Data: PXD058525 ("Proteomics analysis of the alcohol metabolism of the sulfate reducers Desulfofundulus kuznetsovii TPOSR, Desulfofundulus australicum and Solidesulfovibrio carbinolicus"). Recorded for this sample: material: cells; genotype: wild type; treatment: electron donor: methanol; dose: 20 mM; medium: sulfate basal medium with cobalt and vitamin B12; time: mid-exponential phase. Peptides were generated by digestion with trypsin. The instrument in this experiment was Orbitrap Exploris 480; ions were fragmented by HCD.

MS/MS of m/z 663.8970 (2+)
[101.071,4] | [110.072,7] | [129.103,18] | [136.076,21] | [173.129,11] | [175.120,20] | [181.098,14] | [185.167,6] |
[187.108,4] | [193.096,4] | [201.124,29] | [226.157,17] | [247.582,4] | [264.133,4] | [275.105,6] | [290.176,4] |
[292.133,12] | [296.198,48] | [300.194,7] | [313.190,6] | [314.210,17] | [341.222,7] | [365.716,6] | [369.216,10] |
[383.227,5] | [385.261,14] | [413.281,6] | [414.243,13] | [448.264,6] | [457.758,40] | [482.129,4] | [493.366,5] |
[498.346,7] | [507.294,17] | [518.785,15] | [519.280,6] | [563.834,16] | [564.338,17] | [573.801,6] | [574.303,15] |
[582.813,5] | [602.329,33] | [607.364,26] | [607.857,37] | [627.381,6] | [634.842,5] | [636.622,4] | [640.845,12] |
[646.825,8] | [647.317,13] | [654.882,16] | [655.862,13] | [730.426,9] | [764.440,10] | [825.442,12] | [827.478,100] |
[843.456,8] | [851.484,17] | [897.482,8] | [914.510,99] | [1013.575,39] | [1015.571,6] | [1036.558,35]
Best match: ISIVSPKPQTTR (0.99)
Theoretical neutral mass: 1325.7667 Da
Explained intensity: 58%
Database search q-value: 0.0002
From protein: GTPase Era (era, A0A4P6HPZ0)
Residues: 32-43
Identified fragments:
175.120 y1 +R
602.329 y5
730.426 y6 +K
365.716 y6 2+
827.478 y7 +P
414.243 y7 2+
914.510 y8 +S
457.758 y8 2+
1013.575 y9 +V
507.294 y9 2+
563.834 y10 2+ +I
201.124 b2 +IS
314.210 b3 +I
413.281 b4 +V
897.482 y8-NH3
296.198 b3-H2O
173.129 a2
654.882 precursor-H2O 2+
187.108 int(VS)
226.157 int(PK)
300.194 int(SIV)
313.190 int(SPK)
101.071 imm(Q)
564.338 y10 2+ isotope
Looks chimeric with: YQGQSHELPIR/2 at m/z 664.35, with b2 292.133, y4 498.346, y5 627.381, y6 764.440, y9 1036.558